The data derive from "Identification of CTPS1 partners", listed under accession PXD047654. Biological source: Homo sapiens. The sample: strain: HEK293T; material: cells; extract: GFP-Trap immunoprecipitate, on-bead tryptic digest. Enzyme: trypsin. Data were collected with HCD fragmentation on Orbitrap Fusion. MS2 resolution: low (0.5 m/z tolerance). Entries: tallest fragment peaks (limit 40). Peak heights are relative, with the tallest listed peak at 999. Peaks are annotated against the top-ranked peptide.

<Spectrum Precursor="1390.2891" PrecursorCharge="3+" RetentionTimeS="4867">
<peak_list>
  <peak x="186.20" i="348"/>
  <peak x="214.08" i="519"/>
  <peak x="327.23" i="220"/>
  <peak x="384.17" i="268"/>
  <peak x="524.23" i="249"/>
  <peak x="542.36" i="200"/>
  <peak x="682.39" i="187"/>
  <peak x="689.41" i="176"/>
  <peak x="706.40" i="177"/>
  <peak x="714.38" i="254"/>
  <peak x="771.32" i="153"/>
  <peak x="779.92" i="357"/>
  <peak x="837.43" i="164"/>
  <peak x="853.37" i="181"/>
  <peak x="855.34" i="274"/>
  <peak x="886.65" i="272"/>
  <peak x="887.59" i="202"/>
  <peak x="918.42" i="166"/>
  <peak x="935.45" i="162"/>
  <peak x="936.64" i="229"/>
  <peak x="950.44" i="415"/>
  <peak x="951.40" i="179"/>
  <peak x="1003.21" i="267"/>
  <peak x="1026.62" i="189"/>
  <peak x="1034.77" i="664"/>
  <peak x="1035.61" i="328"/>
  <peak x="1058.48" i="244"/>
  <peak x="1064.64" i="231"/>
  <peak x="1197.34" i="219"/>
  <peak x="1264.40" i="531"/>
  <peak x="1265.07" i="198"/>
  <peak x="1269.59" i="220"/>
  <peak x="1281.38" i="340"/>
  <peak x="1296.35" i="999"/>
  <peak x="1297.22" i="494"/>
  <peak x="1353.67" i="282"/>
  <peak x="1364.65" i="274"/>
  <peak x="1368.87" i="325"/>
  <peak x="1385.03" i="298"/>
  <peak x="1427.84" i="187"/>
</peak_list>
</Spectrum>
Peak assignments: {"853.37": "y8", "950.44": "y9", "1064.64": "y10", "714.38": "y13^2", "779.92": "y14^2", "837.43": "y15^2", "936.64": "y17^2", "1034.77": "y19^2", "1197.34": "y22^2", "1296.35": "y24^2", "1353.67": "y25^2", "1281.38": "y35^3", "214.08": "b2", "327.23": "b3", "384.17": "b4", "186.20": "a2", "542.36": "a5", "951.40": "y9 iso1"}
What it could be:
1. NVLGWQDANSTEFDPTTSHPVVVDMPEHNPGQMGGTM(+15.99)R isolated at M+1 (30%)
2. NVLGWQ(+0.98)DANSTEFDPTTSHPVVVDMPEHNPGQM(+15.99)GGTMR (30%)
3. NVLGWQ(+0.98)DANSTEFDPTTSHPVVVDMPEHNPGQMGGTM(+15.99)R (15%)
4. NVLGWQDAN(+0.98)STEFDPTTSHPVVVDMPEHNPGQMGGTM(+15.99)R (10%)
5. something else (15%)
Organism: Homo sapiens
Neutral mass: 4167.845 Da (M+1 peak)